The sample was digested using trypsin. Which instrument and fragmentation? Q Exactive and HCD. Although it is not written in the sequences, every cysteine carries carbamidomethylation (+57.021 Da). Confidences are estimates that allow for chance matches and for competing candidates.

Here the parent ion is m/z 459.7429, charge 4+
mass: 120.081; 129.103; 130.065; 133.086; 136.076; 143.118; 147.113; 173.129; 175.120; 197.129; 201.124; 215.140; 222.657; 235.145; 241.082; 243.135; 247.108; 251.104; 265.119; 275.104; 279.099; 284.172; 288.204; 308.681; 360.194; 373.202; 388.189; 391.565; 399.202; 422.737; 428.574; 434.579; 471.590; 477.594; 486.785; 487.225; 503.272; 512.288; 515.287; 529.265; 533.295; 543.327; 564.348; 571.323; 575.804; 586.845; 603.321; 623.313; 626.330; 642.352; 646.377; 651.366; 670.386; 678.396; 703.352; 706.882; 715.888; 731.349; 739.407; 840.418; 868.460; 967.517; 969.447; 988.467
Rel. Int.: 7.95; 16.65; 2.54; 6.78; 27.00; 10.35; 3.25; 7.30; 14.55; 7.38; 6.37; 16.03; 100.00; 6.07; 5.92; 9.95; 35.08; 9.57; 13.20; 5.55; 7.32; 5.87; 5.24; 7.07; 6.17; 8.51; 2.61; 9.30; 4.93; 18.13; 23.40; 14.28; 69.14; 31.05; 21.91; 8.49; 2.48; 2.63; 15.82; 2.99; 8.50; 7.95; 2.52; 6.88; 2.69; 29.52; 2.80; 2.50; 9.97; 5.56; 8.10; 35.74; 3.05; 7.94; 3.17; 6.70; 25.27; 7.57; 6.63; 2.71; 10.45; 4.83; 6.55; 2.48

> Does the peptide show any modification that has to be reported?
Nope.

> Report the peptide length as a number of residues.
The peptide is 15 residues long.

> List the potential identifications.
EYIEESLKVEGDLRR (0.99)

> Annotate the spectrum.
136.076: Y immonium; 173.129: internal-SL-CO; 175.120: y1; 201.124: internal-SL; 215.140: internal-IE-CO; 222.657: y3++; 243.135: internal-IE; 265.119: a2; 275.104: b2-H2O; 308.681: y5++; 373.202: y6++; 388.189: b3-H2O; 391.565: y10+++; 422.737: y7++; 434.579: y11+++; 477.594: y12+++; 486.785: y8++; 515.287: y13+++; 543.327: y9++; 586.845: y10++; 651.366: y11++; 706.882: y12-H2O++; 715.888: y12++

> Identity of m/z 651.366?
At m/z 651.366: y11++, corresponding to the last 11 residues (ESLKVEGDLRR), charge 2+.

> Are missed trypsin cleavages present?
Cleavage was missed after K8 and R14, for a total of 2.